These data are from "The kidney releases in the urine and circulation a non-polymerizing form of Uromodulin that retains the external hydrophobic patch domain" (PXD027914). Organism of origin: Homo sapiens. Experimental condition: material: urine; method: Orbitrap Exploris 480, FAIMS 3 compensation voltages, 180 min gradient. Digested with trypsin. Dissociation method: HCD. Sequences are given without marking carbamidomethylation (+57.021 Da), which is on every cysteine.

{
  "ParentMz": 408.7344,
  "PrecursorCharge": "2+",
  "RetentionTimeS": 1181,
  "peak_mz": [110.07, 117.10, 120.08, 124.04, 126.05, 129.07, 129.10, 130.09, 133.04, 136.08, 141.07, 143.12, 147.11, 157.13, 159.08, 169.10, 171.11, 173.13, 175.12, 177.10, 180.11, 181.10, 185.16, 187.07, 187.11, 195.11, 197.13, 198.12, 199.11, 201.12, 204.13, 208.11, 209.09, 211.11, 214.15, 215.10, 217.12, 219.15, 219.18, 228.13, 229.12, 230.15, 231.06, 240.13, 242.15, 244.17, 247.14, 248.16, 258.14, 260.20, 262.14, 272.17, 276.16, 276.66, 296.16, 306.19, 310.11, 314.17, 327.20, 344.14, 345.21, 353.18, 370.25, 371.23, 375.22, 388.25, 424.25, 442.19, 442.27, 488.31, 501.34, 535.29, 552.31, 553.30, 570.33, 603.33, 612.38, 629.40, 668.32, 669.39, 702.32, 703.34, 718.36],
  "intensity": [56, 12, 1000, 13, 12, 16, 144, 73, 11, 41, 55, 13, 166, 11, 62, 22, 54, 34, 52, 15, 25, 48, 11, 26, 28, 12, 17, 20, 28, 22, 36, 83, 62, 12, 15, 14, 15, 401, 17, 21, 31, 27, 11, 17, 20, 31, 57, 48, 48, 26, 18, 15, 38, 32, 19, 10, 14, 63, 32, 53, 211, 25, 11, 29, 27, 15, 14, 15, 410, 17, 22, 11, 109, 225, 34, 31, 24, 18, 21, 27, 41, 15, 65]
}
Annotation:
imm. F: 120.08
y4: 442.27
a2: 219.15
y5-NH3: 553.30
y3: 345.21
y1: 147.11
y1-H2O: 129.10
y5-H2O: 552.31
y1-NH3: 130.09
b2: 247.14
int. PT-CO: 171.11
y2: 248.16
int. PT-H2O: 181.10
y5: 570.33
y3-H2O: 327.20
y5-H2O 2+: 276.66
int. PT: 199.11
y2-H2O: 230.15
y6: 669.39
int. VQ: 228.13
int. PPT: 296.16
y4-H2O: 424.25
int. PP: 195.11
Possible identities:
- FVQPPTK: secure
Explained intensity: 67%
Backbone bonds with an ion: 6 of 6
Source protein: Kininogen-1 (KNG1, P01042)
Position in protein: 256-262
Taxon: Homo sapiens
Precursor neutral mass: 815.454 Da